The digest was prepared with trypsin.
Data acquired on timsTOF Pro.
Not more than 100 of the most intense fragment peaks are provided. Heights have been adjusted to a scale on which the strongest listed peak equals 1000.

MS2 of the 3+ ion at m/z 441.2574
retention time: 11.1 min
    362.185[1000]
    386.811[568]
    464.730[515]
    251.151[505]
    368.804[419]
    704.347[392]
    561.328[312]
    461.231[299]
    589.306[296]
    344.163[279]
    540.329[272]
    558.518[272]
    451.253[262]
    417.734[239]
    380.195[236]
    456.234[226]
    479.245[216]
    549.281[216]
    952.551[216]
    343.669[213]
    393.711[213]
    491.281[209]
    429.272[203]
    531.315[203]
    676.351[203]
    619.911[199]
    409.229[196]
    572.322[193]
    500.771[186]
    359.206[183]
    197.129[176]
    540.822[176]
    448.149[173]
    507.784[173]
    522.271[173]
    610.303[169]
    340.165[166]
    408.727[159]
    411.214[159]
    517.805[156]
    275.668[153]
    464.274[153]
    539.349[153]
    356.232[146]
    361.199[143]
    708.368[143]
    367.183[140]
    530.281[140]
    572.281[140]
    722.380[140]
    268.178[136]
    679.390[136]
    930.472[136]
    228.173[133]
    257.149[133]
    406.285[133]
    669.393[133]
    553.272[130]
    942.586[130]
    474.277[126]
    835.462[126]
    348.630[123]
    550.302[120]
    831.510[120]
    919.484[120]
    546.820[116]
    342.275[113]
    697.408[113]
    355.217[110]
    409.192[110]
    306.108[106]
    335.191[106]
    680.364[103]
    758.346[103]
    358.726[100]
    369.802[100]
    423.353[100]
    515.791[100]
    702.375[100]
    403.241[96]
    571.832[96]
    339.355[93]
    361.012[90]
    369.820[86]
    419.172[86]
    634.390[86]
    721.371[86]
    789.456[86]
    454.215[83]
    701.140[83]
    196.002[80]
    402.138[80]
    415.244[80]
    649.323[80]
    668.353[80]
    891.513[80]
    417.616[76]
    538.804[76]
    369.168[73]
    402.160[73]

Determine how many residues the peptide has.
11 amino acid residues.

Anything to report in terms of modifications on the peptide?
No, none.

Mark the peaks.
415.244 = y7^2, 942.586 = y8 +L, 540.329 = y9^2 +H, 380.195 = b3 +ELH, 721.371 = b6 +LNN, 538.804 = b9^2 +NKL, 228.173 = y2-18, 362.185 = b3-18, 589.306 = b5-18, 704.347 = b6-17, 530.281 = b9-17^2

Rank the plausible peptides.
ELHLNNNKLVK (confidence 0.98)

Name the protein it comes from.
Decorin (DCN, Q9TTE2), residues 274 to 284 (shared; other genes: 1).

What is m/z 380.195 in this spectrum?
m/z 380.195 is labelled b3, which refers to the first 3 residues (ELH), charge 1+.